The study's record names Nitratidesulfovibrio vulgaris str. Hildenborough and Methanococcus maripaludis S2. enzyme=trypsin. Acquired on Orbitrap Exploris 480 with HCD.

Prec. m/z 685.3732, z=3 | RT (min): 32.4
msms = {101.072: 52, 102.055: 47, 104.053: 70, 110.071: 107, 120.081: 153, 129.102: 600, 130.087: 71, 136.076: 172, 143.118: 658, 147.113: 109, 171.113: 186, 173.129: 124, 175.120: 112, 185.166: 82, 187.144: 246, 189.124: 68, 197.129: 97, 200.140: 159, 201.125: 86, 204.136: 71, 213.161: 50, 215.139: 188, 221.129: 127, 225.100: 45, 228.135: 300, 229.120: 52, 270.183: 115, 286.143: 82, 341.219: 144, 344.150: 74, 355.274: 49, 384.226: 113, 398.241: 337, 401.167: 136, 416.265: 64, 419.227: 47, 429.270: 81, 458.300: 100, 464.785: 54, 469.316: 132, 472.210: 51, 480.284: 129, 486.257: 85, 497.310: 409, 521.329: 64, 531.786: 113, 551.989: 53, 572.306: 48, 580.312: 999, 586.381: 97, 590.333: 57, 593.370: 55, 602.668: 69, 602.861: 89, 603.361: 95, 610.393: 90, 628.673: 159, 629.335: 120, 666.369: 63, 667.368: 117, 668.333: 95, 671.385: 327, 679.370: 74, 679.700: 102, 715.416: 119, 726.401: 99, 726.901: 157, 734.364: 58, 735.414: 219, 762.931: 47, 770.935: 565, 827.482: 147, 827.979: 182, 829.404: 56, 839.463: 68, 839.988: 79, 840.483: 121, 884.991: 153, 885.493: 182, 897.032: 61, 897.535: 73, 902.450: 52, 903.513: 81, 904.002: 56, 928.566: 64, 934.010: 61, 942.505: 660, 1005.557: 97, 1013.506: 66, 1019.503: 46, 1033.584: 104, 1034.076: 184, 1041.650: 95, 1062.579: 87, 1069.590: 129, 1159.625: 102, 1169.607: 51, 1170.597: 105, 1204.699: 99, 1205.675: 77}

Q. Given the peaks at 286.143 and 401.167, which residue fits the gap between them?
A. gap=115.024; residue=aspartate (D); residue mass=115.027

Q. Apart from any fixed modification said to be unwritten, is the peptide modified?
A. Yes. On the peptide: methylation on K12.

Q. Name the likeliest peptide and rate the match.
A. GIDDLAQHYLAK[Methyl]EGIVAAR, probability 0.85

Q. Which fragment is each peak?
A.
942.505  y17(2+)
143.118  a2
770.935  y14(2+)
671.385  y12(2+)
735.414  y13(2+)
171.113  b2
827.979  y15(2+)+i
885.493  y16(2+)+i
136.076  immonium Y
628.673  y17(3+)
726.901  y13-NH3(2+)
884.991  y16(2+)
827.482  y15(2+)
341.219  internal GIVA
401.167  b4
840.483  y8-NH3
715.416  y7
270.183  internal GIV
175.120  y1
110.071  immonium H
679.700  precursor-NH3(3+)
1204.699  y11
726.401  y13-H2O(2+)
586.381  y6
1041.650  y10
603.361  y11(2+)+i
602.861  y11(2+)
286.143  b3
429.270  y8(2+)
679.370  precursor-H2O(3+)
344.150  internal IDD
928.566  y9
416.265  y4
521.329  y10(2+)
666.369  y18(3+)
934.010  y17-NH3(2+)
590.333  y16(3+)
464.785  y9(2+)
101.072  immonium Q
102.055  immonium E